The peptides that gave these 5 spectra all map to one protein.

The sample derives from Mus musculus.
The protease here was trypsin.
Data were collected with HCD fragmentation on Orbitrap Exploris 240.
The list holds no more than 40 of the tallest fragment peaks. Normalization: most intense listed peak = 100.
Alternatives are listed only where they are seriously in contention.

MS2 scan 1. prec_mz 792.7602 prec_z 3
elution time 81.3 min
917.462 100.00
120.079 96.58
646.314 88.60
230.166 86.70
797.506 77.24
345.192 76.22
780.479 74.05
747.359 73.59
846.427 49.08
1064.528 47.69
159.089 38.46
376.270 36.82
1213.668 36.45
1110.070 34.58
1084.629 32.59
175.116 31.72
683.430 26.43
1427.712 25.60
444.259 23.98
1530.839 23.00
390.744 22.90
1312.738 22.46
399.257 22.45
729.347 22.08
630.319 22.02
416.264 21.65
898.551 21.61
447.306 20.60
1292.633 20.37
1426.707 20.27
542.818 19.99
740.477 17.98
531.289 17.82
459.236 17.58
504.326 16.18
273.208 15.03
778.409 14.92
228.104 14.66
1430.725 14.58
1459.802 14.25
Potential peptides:
#1 [TMT6plex]-DVSDTVAFVEWTPPRAK[TMT6plex] [confident, 99%]
Marked peaks: 120.079 [immonium F], 159.089 [immonium W], 230.166 [cleaved tag], 345.192 [b1], 376.270 [y1], 390.744 [y5-NH3 2+], 399.257 [y5 2+], 416.264 [a2], 444.259 [b2], 447.306 [y2], 531.289 [b3], 542.818 [y7 2+], 646.314 [b4], 683.430 [y4-NH3], 729.347 [b5-H2O], 747.359 [b5], 780.479 [y5-NH3], 797.506 [y5], 846.427 [b6], 898.551 [y6], 917.462 [b7], 1064.528 [b8], 1084.629 [y7], 1213.668 [y8], 1292.633 [b10], 1312.738 [y9], 1459.802 [y10], 1530.839 [y11]

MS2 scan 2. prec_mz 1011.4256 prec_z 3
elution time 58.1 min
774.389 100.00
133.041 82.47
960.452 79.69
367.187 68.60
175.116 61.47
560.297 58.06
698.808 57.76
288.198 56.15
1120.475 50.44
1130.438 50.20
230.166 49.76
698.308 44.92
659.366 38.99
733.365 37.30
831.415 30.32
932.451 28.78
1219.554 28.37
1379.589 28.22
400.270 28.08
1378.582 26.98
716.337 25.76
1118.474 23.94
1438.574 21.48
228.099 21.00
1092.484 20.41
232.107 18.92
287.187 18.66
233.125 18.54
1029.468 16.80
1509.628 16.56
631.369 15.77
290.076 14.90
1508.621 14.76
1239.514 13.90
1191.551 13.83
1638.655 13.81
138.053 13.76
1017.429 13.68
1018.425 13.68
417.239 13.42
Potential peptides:
#1 [TMT6plex]-GLC[Carbamidomethyl]VDGEC[Carbamidomethyl]VC[Carbamidomethyl]EEPYTGEDC[Carbamidomethyl]RELR [confident, 99%]
Marked peaks: 133.041 [immonium C(cam)], 175.116 [y1], 230.166 [cleaved tag], 287.187 [b1], 288.198 [y2], 290.076 [internal EC[Carbamidomethyl]], 367.187 [y5 2+], 400.270 [b2], 417.239 [y3], 560.297 [b3], 631.369 [a4], 659.366 [b4], 698.308 [y11 2+], 698.808 [y11 2+ M+1], 716.337 [y5-NH3], 733.365 [y5], 774.389 [b5], 831.415 [b6], 932.451 [a7], 960.452 [b7], 1017.429 [y8-NH3], 1018.425 [y8-NH3 M+1], 1092.484 [a8], 1118.474 [y9-NH3], 1120.475 [b8], 1191.551 [a9], 1219.554 [b9], 1378.582 [y11-NH3], 1379.589 [y11-NH3 M+1], 1508.621 [b11], 1509.628 [b11 M+1]

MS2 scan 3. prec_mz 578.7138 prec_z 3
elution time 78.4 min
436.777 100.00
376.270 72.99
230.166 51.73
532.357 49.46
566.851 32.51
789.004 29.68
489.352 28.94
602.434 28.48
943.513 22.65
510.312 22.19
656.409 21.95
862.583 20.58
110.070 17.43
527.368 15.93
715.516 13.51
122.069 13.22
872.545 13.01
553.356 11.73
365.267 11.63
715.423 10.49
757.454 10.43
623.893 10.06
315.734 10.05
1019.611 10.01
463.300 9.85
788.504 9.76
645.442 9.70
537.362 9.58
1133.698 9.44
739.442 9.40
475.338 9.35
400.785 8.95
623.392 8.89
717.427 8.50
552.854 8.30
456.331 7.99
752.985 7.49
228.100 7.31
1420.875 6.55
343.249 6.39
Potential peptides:
#1 [TMT6plex]-AK[TMT6plex]VDFILLK[TMT6plex] [confident, 99%]
Marked peaks: 230.166 [cleaved tag], 376.270 [y1], 436.777 [b4 2+], 489.352 [y2], 510.312 [b5 2+], 566.851 [b6 2+], 602.434 [y3], 623.392 [b7 2+], 623.893 [b7 2+ M+1], 715.516 [y4], 862.583 [y5], 872.545 [b4], 1019.611 [b5]

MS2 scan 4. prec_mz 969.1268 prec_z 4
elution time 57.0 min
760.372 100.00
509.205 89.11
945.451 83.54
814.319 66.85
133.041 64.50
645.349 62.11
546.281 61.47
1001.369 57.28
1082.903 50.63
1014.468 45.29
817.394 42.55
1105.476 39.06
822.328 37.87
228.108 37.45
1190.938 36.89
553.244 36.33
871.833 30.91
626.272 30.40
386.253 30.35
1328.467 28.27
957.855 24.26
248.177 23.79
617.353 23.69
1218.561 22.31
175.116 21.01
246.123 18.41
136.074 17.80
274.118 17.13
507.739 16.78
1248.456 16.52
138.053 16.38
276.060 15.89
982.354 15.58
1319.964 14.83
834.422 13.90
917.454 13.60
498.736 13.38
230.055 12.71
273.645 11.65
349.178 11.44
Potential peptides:
#1 [TMT6plex]-GVC[Carbamidomethyl]VDGQC[Carbamidomethyl]IC[Carbamidomethyl]DSEYSGDDC[Carbamidomethyl]SELRC[Carbamidomethyl]PTDC[Carbamidomethyl]SSR [confident, 99%]
Marked peaks: 133.041 [immonium C(cam)], 136.074 [immonium Y], 175.116 [y1], 246.123 [internal C[Carbamidomethyl]I-CO], 274.118 [internal C[Carbamidomethyl]I], 276.060 [internal C[Carbamidomethyl]D], 349.178 [y3], 386.253 [b2], 509.205 [y4], 546.281 [b3], 617.353 [a4], 626.272 [y10 2+], 645.349 [b4], 760.372 [b5], 814.319 [y13 2+], 817.394 [b6], 822.328 [y7], 871.833 [y14 2+], 917.454 [a7], 945.451 [b7], 957.855 [y16 2+], 982.354 [y8], 1001.369 [y17 2+], 1082.903 [y18 2+], 1105.476 [b8], 1190.938 [y20 2+], 1218.561 [b9], 1248.456 [y21 2+], 1328.467 [y22 2+]

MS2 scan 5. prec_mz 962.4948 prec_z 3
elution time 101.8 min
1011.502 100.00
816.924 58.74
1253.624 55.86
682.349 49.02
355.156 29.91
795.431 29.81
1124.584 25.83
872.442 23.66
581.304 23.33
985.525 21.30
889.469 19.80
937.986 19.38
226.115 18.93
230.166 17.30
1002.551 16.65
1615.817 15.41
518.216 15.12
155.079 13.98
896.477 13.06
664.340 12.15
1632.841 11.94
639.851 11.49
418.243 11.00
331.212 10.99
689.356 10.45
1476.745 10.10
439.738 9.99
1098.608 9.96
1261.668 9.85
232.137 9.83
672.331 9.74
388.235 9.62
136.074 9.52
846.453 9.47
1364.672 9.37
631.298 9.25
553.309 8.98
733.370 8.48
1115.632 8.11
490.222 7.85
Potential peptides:
#1 [TMT6plex]-TSYTLTDLEPGAEYIISITAERGR [confident, 99%]
Marked peaks: 136.074 [immonium Y], 155.079 [internal PG], 226.115 [internal PGA], 230.166 [cleaved tag], 232.137 [y2], 331.212 [b1], 355.156 [internal EPGA], 388.235 [y3], 418.243 [b2], 518.216 [internal PGAEY], 553.309 [a3], 581.304 [b3], 631.298 [internal PGAEYI], 639.851 [y11 2+], 664.340 [b4-H2O], 672.331 [y6-NH3], 682.349 [b4], 689.356 [y6], 795.431 [b5], 816.924 [y15 2+], 872.442 [y8-NH3], 889.469 [y8], 896.477 [b6], 937.986 [y17 2+], 985.525 [y9-NH3], 1002.551 [y9], 1011.502 [b7], 1098.608 [y10-NH3], 1115.632 [y10], 1124.584 [b8], 1253.624 [b9], 1261.668 [y11-NH3], 1615.817 [y15-NH3], 1632.841 [y15]

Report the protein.
Tenascin-R (Tnr, Q8BYI9).

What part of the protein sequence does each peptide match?
GVCVDGQCICDSEYSGDDCSELRCPTDCSSR (212-242), GLCVDGECVCEEPYTGEDCRELR (243-265), DVSDTVAFVEWTPPRAK (514-530), AKVDFILLK (529-537), TSYTLTDLEPGAEYIISITAERGR (737-760).

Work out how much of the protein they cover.
The peptides include 102 of the 1358 residues of the protein (8%).